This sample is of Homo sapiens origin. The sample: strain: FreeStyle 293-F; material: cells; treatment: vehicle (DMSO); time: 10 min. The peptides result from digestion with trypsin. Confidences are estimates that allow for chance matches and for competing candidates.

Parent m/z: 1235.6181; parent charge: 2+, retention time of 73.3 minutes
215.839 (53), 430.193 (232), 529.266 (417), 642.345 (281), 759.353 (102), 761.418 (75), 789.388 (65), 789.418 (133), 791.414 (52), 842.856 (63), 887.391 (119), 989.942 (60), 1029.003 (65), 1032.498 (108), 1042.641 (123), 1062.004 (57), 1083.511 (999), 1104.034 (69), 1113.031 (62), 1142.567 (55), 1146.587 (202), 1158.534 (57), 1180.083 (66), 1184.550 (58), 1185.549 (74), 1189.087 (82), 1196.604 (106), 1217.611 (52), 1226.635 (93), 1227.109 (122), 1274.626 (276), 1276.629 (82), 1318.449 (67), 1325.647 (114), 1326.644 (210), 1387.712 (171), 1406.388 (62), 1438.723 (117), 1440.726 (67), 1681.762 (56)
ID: [+57.0215]-SGVEVLFNELEIPVEEYSFGR (weak)
Precursor neutral mass: 2469.222 Da
Peak identities: [(430.193, "b4"), (529.266, "b5"), (642.345, "b6"), (761.418, "a7"), (789.418, "b7"), (887.391, "y7"), (1032.498, "b9"), (1083.511, "y9"), (1196.604, "y10"), (1227.109, "parent-NH3 2+"), (1274.626, "b11"), (1325.647, "y11"), (1387.712, "b12"), (1438.723, "y12")]